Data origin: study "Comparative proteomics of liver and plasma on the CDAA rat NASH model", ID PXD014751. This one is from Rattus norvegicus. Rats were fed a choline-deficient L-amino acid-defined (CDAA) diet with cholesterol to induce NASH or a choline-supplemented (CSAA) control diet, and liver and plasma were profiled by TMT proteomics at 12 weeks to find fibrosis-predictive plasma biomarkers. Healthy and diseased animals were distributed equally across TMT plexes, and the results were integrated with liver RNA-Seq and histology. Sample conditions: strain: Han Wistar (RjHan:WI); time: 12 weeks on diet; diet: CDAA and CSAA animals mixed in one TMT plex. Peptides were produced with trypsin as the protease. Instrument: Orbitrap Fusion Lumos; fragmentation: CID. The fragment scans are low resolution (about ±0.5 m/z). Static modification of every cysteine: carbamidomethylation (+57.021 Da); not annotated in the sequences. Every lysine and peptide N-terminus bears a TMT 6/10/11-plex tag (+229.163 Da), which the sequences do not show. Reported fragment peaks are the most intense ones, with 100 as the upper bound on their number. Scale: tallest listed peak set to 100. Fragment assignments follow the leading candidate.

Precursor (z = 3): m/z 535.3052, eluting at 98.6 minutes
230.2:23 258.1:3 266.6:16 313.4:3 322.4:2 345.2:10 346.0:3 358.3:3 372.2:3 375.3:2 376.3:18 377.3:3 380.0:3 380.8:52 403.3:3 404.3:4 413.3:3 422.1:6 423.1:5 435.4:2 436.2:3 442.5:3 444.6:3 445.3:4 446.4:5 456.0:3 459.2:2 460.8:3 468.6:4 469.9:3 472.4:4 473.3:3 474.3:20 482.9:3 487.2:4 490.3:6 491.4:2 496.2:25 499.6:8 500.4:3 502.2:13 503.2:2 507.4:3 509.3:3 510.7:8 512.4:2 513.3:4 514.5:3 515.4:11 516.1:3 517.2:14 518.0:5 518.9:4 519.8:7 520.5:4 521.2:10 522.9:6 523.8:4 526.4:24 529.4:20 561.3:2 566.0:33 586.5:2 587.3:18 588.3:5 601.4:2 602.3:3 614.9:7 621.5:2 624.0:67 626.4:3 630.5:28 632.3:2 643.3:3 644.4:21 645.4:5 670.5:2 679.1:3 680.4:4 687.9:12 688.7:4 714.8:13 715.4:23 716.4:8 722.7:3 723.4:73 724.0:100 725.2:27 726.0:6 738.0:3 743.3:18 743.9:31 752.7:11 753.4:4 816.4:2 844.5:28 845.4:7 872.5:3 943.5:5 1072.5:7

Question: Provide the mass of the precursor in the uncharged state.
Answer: 1602.894 Da, calculated as (m/z − 1.00728) × 3.

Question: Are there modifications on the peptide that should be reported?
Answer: No modifications to list.

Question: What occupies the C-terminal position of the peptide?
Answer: Lysine, K.

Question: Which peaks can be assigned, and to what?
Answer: 376.3 y1+ +K, 266.6 y2++ +R, 380.8 y4++ +VE, 445.3 y5++ +E, 509.3 y6++ +Q, 566.0 y7++ +I, 630.5 y8++ +E, 345.2 b1+ +D, 474.3 b2+ +E, 587.3 b3+ +I, 715.4 b4+ +Q, 844.5 b5+ +E, 943.5 b6+ +V, 1072.5 b7+ +E, 515.4 y2-NH3+, 644.4 y3-NH3+, 529.4 precursor-H2O+++, 377.3 y1+ isotope, 588.3 b3+ isotope, 645.4 y3-NH3+ isotope, 716.4 b4+ isotope, 845.4 b5+ isotope

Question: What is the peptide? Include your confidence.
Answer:
1. DEIQEVERK	very strong

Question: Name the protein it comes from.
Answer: Cytoplasmic aconitate hydratase (Aco1, Q63270), residues 594 to 602.

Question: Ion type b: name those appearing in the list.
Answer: b1, b2, b3, b4, b5, b6 and b7.

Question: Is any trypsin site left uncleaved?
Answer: 1, on the C-terminal side of R8.

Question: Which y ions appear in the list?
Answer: y1, y2, y4, y5, y6, y7 and y8.